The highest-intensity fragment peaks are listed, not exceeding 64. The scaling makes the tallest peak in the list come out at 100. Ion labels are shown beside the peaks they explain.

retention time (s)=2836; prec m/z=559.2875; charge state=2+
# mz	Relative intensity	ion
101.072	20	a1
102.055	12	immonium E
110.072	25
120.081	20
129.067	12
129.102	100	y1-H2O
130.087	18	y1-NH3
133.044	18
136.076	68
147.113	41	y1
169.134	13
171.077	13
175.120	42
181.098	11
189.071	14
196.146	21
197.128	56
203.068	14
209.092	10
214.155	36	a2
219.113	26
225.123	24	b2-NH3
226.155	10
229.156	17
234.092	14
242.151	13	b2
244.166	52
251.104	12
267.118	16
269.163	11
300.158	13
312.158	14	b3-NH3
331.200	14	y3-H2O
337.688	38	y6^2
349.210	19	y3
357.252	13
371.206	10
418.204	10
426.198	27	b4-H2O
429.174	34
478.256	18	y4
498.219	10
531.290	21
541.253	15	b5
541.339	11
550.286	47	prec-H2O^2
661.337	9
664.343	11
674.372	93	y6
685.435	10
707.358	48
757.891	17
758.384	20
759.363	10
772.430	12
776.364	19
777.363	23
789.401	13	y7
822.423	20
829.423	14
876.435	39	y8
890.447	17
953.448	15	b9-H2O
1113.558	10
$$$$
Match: QLSDPVETTK (confident, 99%)
Matched intensity: 42%
Backbone bonds with an ion: 7 of 9
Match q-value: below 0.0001
Residues the ladder does not order: Q1-L2

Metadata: The proteins were cleaved with trypsin. Fragmentation by HCD.